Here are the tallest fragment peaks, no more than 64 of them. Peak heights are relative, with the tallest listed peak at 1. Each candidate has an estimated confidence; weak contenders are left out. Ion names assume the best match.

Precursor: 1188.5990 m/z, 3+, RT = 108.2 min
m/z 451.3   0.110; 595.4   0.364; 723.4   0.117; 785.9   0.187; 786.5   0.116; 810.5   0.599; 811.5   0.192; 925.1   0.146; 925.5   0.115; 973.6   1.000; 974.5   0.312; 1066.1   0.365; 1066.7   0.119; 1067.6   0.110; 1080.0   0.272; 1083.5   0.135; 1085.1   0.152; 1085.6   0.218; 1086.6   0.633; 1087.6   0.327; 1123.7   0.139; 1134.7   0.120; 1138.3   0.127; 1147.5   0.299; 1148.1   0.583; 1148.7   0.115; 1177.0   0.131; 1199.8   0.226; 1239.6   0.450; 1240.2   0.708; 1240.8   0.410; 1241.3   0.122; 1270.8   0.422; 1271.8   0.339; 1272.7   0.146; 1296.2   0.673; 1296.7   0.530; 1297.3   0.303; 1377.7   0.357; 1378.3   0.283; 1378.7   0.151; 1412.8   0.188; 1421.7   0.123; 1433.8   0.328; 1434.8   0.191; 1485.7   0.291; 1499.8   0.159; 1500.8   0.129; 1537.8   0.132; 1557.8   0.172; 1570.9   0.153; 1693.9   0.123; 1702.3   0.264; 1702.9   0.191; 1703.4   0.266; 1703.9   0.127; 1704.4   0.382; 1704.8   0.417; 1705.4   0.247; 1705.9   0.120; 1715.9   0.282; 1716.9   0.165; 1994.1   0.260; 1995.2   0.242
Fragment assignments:
ion	m/z
y1 +K(+304.21)	451.3
y3 +GS	595.4
y4 +Q	723.4
y5 +S	810.5
y6 +Y	973.6
y7 +L	1086.6
y8 +L	1199.8
y9 +A	1270.8
y10 +Y	1433.8
y11 +H	1570.9
y11++	785.9
y13++ +YD	925.1
y19++	1240.2
b7	1085.6
b11	1499.8
b13 +TD	1715.9
b15 +YD	1994.1
b16++ +H	1066.1
b19++ +YAL	1239.6
b20++ +L	1296.2
b21++ +Y	1377.7
b17++ or y17++	1147.5
y5 iso1	811.5
y6 iso1	974.5
y7 iso1	1087.6
y10 iso1	1434.8
b11 iso1	1500.8
b13 iso1	1716.9
b15 iso1	1995.2
Putative peptide: (+304.21)-WGSTYSVSVVETDYDHYALLYSQGSK(+304.21) [almost certain]
Mods: a TMTpro tag on the N-terminus and a TMTpro tag on K26
Elemental formula: C150[13C]14H241N33[15N]4O51
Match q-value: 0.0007
Precursor neutral mass: 3562.775 Da
Order not shown by the fragments: W1-V7, S8-E11, T12-D13, Y14-D15, G24-S25

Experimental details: Derived from Macaca mulatta. Enzyme: trypsin. MS/MS acquired on Orbitrap Fusion. Expect fragment mass errors of up to 0.5 m/z.